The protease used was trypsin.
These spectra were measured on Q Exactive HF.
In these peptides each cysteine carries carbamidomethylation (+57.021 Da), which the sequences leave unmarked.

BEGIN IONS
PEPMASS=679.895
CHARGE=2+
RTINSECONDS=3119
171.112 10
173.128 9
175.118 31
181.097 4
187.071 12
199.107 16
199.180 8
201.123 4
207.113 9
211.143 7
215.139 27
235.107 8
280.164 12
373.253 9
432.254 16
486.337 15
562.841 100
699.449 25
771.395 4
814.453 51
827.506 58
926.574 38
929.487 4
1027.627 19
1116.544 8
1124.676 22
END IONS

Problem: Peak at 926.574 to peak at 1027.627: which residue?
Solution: The gap amounts to 101.053; the matching residue is threonine (T) at residue mass 101.048.

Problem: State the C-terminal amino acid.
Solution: It is arginine (R).

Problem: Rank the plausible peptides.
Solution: FSPTVQNVIVVR
Posterior probability: 0.99

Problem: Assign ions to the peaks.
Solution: {"y1": 175.118, "y3": 373.253, "y4": 486.337, "y6": 699.449, "y7": 827.506, "y8": 926.574, "y9": 1027.627, "y10": 1124.676, "y10²⁺": 562.841, "b2": 235.107, "a2": 207.113, "internal-PT-CO": 171.112, "internal-TV-CO": 173.128, "internal-PT-H2O": 181.097, "internal-PT": 199.107, "internal-TV": 201.123}

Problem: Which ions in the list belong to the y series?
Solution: y1, y3, y4, y6, y7, y8, y9 and y10.

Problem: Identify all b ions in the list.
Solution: b2.